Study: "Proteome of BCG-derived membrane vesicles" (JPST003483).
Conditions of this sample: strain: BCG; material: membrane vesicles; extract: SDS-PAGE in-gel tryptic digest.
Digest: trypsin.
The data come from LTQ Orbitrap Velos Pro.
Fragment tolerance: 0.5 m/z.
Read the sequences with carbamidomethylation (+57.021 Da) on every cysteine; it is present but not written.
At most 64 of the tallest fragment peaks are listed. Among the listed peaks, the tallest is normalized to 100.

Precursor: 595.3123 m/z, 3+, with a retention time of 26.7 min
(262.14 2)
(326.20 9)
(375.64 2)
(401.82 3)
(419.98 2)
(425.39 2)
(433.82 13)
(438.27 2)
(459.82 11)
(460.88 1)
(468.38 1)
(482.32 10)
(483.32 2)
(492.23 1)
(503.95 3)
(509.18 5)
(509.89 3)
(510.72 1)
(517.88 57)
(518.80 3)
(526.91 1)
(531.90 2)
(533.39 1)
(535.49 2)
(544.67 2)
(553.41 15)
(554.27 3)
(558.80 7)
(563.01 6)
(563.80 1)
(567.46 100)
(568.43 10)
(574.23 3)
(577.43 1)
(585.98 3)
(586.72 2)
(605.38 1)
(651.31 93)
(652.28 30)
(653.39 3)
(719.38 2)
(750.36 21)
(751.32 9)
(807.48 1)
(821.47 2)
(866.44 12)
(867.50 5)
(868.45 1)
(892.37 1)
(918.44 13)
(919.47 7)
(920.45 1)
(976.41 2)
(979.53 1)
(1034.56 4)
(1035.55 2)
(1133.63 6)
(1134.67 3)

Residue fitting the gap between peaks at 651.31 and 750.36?
The gap amounts to 99.05; the matching residue is valine (V) at residue mass 99.07.

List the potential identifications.
AVAHIINM[Oxidation]PAVPYESR
Conf.: confident
Close rivals: none

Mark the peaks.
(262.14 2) [?]
(326.20 9) [y5(2+)]
(375.64 2) [?]
(401.82 3) [?]
(419.98 2) [?]
(425.39 2) [?]
(433.82 13) [b8(2+)]
(438.27 2) [?]
(459.82 11) [y8(2+)]
(460.88 1) [?]
(468.38 1) [?]
(482.32 10) [b9(2+)]
(483.32 2) [?]
(492.23 1) [?]
(503.95 3) [?]
(509.18 5) [?]
(509.89 3) [?]
(510.72 1) [?]
(517.88 57) [b10(2+)]
(518.80 3) [?]
(526.91 1) [?]
(531.90 2) [?]
(533.39 1) [?]
(535.49 2) [?]
(544.67 2) [?]
(553.41 15) [?]
(554.27 3) [?]
(558.80 7) [?]
(563.01 6) [?]
(563.80 1) [?]
(567.46 100) [b11(2+)]
(568.43 10) [?]
(574.23 3) [?]
(577.43 1) [?]
(585.98 3) [?]
(586.72 2) [?]
(605.38 1) [?]
(651.31 93) [y5]
(652.28 30) [y5 M+1]
(653.39 3) [?]
(719.38 2) [b7]
(750.36 21) [y6]
(751.32 9) [y6 M+1]
(807.48 1) [?]
(821.47 2) [?]
(866.44 12) [b8]
(867.50 5) [b8 M+1]
(868.45 1) [?]
(892.37 1) [?]
(918.44 13) [y8]
(919.47 7) [y8 M+1]
(920.45 1) [?]
(976.41 2) [?]
(979.53 1) [?]
(1034.56 4) [b10]
(1035.55 2) [b10 M+1]
(1133.63 6) [b11]
(1134.67 3) [b11 M+1]

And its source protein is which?
Alpha-1,4-glucan:maltose-1-phosphate maltosyltransferase (glgE, P9WQ17), residues 679 to 694.

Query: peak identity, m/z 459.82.
m/z 459.82 corresponds to y8(2+), i.e. the last 8 residues (PAVPYESR), charge 2+.